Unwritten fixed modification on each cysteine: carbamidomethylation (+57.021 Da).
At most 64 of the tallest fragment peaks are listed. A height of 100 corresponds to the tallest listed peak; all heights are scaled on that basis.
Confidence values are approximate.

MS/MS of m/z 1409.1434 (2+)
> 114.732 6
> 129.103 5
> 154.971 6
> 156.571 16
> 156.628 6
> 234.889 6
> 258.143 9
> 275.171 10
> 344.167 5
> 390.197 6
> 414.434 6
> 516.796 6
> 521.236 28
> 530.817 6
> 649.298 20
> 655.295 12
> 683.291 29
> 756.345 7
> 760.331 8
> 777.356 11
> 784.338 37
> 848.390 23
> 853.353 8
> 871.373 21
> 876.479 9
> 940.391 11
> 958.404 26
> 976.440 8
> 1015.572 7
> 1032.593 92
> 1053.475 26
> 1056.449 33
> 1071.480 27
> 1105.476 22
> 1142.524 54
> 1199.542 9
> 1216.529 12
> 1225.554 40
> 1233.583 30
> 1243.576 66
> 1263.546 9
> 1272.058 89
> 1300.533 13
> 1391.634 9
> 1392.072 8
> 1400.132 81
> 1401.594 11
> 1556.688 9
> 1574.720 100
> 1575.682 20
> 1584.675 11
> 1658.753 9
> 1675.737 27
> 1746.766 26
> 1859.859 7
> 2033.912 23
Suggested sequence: AINSCHTSSLATPEDKEQAQQMN[Deamidated]QK (confident, 99%)
PTMs: deamidation on N23
Formula: C113H185N35O45S2
Calculated mass: 2816.2705 Da
Precursor mass error: +0.6 ppm
Matched intensity: 78%
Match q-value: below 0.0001
Protein: Prolactin (PRL, P01236)
Residues: 82-106
Species: Homo sapiens
Observed mass: 2816.272 Da
Assigned peaks:
275.171 y2
390.197 y3
521.236 y4
649.298 y5
777.356 y6
848.390 y7
976.440 y8
1105.476 y9
1233.583 y10
1574.720 y13
1675.737 y14
1746.766 y15
1859.859 y16
2033.912 y18
1216.529 y21++
683.291 b6
784.338 b7
871.373 b8
958.404 b9
1071.480 b10
1142.524 b11
1243.576 b12
1584.675 b15
1272.058 b23++
129.103 y1-H2O
258.143 y2-NH3
760.331 y6-NH3
1556.688 y13-H2O
1658.753 y14-NH3
853.353 b8-H2O
940.391 b9-H2O
1053.475 b10-H2O
1225.554 b12-H2O
1263.546 b23-NH3++
655.295 a6
756.345 a7
1400.132 p-H2O++

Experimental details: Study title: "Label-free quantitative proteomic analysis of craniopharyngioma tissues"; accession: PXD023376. Species: Homo sapiens. Recorded for this sample: material: tumor tissue; clinical group: adamantinomatous craniopharyngioma. Proteolysis was carried out with trypsin. Peptides were fragmented with HCD and the spectra were recorded on Q Exactive Plus.